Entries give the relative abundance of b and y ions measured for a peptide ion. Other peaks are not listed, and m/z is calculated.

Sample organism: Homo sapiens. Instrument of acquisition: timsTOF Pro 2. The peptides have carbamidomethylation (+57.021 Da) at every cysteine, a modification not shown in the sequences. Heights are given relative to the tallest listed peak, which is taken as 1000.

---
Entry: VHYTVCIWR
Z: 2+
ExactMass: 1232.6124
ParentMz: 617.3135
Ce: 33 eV
masses: [237.135,400.198,474.282,501.246,600.314,634.313,733.381,760.345,834.429,873.429,997.492,1134.551]
heights: [242,521,53,242,131,762,463,356,328,340,1000,107]
label: ["b2","b3","y3","b4","b5","y4","y5","b6","y6","b7","y7","y8"]

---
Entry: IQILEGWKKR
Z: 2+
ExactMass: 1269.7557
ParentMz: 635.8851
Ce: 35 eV
masses: [242.150,355.234,431.309,617.388,674.410,803.452,840.461,916.536,1029.620,1157.679]
heights: [631,746,656,688,902,590,279,1000,680,221]
label: ["b2","b3","y3","y4","y5","y6","b7","y7","y8","y9"]

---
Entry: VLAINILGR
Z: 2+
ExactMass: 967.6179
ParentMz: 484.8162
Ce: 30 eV
masses: [458.309,572.352,685.436,756.473,869.557]
heights: [400,758,633,583,1000]
label: ["y4","y5","y6","y7","y8"]

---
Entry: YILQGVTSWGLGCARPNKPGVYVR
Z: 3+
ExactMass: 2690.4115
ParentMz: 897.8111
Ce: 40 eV
masses: [277.155,390.239,437.251,518.297,575.319,593.346,674.387,690.393,737.391,793.933,822.444,831.925,915.483,958.999,1009.523,1048.546,1059.057,1087.568,1105.568,1151.597,1208.139,1209.623,1218.652,1259.157,1264.681]
heights: [479,379,657,979,679,729,364,400,1000,864,764,571,628,622,793,293,657,1000,236,786,986,536,164,464,471]
label: ["b2","b3","y3","b4","b5","y10 2+","b6","y6","y13 2+","y14 2+","y15 2+","b15 2+","y16 2+","y17 2+","y18 2+","b9","y19 2+","y20 2+","b10","y21 2+","y22 2+","b22 2+","b11","b23 2+","y23 2+"]

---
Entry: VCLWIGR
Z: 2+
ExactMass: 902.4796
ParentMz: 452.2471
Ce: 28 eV
masses: [232.140,345.224,531.304,559.270,644.388,672.354,804.419]
heights: [715,731,885,1000,869,492,523]
label: ["y2","y3","y4","b4","y5","b5","y6"]

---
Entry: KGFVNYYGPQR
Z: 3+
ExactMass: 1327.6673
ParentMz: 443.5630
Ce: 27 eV
masses: [303.178,333.192,400.230,432.261,457.252,546.303,620.315,709.367,783.378]
heights: [428,684,526,362,1000,960,809,796,362]
label: ["y2","b3","y3","b4","y4","b5","y5","b6","y6"]